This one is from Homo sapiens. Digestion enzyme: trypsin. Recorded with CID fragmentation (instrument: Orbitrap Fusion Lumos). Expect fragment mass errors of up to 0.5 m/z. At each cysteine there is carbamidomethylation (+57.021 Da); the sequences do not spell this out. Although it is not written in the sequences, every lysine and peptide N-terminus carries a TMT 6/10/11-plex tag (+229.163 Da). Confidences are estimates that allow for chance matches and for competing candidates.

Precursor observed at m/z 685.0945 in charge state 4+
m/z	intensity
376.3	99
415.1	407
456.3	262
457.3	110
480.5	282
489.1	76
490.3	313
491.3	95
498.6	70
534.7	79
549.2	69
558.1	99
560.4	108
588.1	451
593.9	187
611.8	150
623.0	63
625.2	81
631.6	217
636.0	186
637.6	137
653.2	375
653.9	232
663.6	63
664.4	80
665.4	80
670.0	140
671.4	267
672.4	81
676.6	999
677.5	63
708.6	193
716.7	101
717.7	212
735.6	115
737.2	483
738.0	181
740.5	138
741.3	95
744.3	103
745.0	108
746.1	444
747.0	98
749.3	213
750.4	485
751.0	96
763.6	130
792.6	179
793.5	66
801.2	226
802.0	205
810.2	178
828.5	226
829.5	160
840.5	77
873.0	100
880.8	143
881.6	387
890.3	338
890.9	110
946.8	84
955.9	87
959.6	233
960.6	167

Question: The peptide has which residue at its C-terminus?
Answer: It is lysine (K).

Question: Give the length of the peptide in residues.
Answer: Length: 21 residues.

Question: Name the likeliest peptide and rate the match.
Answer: IIPQFMCQGGDFTNHNGTGGK
Posterior probability: 99%

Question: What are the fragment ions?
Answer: 376.3: y1 | 456.3: b2 | 457.3: b2 13C | 490.3: y3 | 491.3: y3 13C | 663.6: b4-H2O | 664.4: b4-NH3 | 717.7: y12 2+ | 746.1: y13 2+ | 810.2: y14 2+ | 828.5: b5 | 890.3: y15 2+ | 959.6: b6 | 960.6: b6 13C

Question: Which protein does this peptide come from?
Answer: Peptidyl-prolyl cis-trans isomerase E (PPIE, Q9UNP9), residues 192 to 212.

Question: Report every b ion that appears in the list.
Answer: b2, b5 and b6.